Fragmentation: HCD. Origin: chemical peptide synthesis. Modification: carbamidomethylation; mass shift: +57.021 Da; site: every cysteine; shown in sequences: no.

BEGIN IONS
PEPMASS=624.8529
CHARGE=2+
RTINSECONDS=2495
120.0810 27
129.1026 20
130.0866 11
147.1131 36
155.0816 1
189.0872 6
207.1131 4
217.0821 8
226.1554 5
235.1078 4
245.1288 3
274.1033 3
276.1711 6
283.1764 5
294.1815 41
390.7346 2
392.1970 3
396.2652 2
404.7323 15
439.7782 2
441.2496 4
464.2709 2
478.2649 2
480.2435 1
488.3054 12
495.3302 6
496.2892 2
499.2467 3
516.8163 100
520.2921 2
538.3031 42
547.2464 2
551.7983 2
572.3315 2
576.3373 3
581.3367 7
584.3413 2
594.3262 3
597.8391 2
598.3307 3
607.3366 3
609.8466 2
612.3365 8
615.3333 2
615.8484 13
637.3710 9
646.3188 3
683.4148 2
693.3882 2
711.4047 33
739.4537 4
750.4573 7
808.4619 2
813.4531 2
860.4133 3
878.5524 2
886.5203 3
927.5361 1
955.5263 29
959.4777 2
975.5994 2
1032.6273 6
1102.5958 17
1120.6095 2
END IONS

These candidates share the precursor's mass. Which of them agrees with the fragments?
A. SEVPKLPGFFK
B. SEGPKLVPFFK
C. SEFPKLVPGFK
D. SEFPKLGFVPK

B, that is, SEGPKLVPFFK. Ion types: b and y; matched: 13 for A, 24 for B, 10 for C and 7 for D.

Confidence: almost certain, 99%
Assignments: 516.82 (y9++); 538.30 (y4); 294.18 (y2); 147.11 (y1); 711.40 (b7); 955.53 (b9); 120.08 (Imm-F); 129.10 (y1-H2O); 1102.60 (b10); 404.73 (b8++); 615.85 (p-H2O++); 488.31 (y8++); 130.09 (y1-NH3); 637.37 (y5); 217.08 (b2); 612.34 (b6); 750.46 (y6); 581.34 (y10++); 189.09 (a2); 276.17 (y2-H2O); 1032.63 (y9); 226.16 (PK internal); 283.18 (GPK internal); 441.25 (y3); 274.10 (b3); 392.20 (PFF internal); 499.25 (b5); 594.33 (b6-H2O); 245.13 (PF internal); 478.26 (b9++); 551.80 (b10++); 975.60 (y8); 693.39 (b7-H2O); 439.78 (y7++); 520.29 (y4-H2O); 572.33 (y10-H2O++); 878.55 (y7); 584.34 (a6); 808.46 (b8); 927.54 (a9); 155.08 (GP internal)